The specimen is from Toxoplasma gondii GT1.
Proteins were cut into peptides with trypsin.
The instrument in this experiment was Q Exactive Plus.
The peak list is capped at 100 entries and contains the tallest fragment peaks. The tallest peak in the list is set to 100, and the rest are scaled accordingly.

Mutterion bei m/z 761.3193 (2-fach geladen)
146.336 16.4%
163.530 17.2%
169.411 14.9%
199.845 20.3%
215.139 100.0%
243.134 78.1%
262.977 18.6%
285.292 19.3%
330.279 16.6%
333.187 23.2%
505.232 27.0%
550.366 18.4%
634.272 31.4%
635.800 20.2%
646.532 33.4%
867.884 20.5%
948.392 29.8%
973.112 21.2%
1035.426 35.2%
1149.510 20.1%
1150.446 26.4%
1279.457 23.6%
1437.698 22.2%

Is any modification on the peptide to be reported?
No, nothing to report.

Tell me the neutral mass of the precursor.
Evaluating 2 × (m/z − 1.00728) gives 1520.624 Da.

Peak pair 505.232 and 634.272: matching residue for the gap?
The two peaks differ by 129.040; this matches glutamate (E), residue mass 129.043.

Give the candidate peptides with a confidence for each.
LEEDSGEGAEGDASR (0.99)

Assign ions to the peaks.
ion	m/z
a2	215.139
b2	243.134
y3	333.187
y5	505.232
y6	634.272
y10	948.392
y11	1035.426
y12	1150.446

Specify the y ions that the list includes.
y3, y5, y6, y10, y11 and y12.

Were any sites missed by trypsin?
Missed sites: 0.

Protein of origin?
SWI2/SNF2 ISWI-like (AT hook) (TGGT1_273870, S7V4B2), residues 166 to 180.

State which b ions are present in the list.
b2.